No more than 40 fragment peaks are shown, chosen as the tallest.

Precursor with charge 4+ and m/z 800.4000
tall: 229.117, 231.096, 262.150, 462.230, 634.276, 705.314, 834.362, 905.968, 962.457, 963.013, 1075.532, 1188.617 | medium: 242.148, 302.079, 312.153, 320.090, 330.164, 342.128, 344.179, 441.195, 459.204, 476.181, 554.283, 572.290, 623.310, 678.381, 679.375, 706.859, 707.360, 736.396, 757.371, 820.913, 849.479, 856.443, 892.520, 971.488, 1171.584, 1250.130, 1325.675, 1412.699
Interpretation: [Carbamyl]-ETELQGVC[Carbamidomethyl]DTVLGLLDSHLIKEAGDAESR
Confidence in the match: 0.90
Alternatives: none
Elemental formula: C133H220N38O51S; Error: +6.2 ppm; Protein's organism: Homo sapiens; Residues whose order the peaks leave open: E1-L12, G13-L14, L15-D16, G24-D25, A26-E27, S28-R29
Marked peaks: y2 262.150, y4 462.230, y6 634.276, y7 705.314, y8 834.362, y9 962.457, y10 1075.532, y11 1188.617, y12 1325.675, y13 1412.699, y13(2+) 706.859, y15(2+) 820.913, y17(2+) 905.968, y11-17 1171.584, int. LD 229.117, int. TE 231.096, int. LQ 242.148, int. TEL 344.179, int. VC[Carbamidomethyl]DT 476.181, y13(2+) 13C 707.360

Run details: organism=Homo sapiens. Sample conditions: material: colon mucosa biopsy (sigmoid); clinical group: ulcerative colitis (non-inflamed tissue); method: nanoLC C18, Q Exactive Plus, positive DDA, label-free. Ion dissociation was performed by HCD.